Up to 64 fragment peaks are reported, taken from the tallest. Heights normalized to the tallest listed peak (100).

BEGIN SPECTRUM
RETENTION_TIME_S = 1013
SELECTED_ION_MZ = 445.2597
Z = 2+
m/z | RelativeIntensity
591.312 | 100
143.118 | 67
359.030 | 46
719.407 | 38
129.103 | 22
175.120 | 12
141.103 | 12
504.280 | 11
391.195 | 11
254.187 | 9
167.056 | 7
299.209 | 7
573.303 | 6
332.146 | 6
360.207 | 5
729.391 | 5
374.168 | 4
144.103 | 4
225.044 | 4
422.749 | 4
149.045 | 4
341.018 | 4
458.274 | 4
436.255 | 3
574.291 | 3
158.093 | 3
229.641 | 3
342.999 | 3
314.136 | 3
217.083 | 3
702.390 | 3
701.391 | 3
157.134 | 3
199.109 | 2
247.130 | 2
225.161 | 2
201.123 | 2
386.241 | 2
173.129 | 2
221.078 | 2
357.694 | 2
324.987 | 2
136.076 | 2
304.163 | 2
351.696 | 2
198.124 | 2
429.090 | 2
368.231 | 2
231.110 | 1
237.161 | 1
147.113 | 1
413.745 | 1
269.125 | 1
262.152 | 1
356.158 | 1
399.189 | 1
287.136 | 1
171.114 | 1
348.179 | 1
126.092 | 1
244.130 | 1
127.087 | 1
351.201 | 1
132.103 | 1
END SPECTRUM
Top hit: (cam)-LKSISER (85%)
Modifications: carbamidomethylation on the N-terminus; Intensity explained: 62%; Cleavages seen: 6 of 6; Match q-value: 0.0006; From protein: Lens fiber major intrinsic protein (MIP, P30301); Residues: 227-233; Protein's organism: Homo sapiens
Labelled peaks: 143.12 = a1; 158.09 = y1-NH3; 171.11 = b1; 173.13 = internal-SI-CO; 175.12 = y1; 201.12 = internal-SI; 217.08 = internal-SE; 244.13 = y4-NH3 2+; 287.14 = y2-NH3; 299.21 = b2; 304.16 = y2; 351.20 = y6-H2O 2+; 351.70 = y6-NH3 2+; 360.21 = y6 2+; 368.23 = b3-H2O; 374.17 = y3-NH3; 386.24 = b3; 391.20 = y3; 436.26 = p-H2O 2+; 504.28 = y4; 573.30 = y5-H2O; 574.29 = y5-NH3; 591.31 = y5; 701.39 = y6-H2O; 719.41 = y6

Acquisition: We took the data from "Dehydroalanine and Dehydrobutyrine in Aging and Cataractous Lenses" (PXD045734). Origin (species): Homo sapiens. The study quantifies dehydroalanine and dehydrobutyrine modifications on human lens proteins as a function of donor age and age-related nuclear cataract. Lenses from donors of different age groups, with or without cataract, were dissected into regions and fractionated by solubility before label-free proteomics. Sample details: material: lens fiber cells; extract: urea-insoluble fraction. Proteins were digested with trypsin. Mass spectrometer: Q Exactive. Fragmentation method: HCD.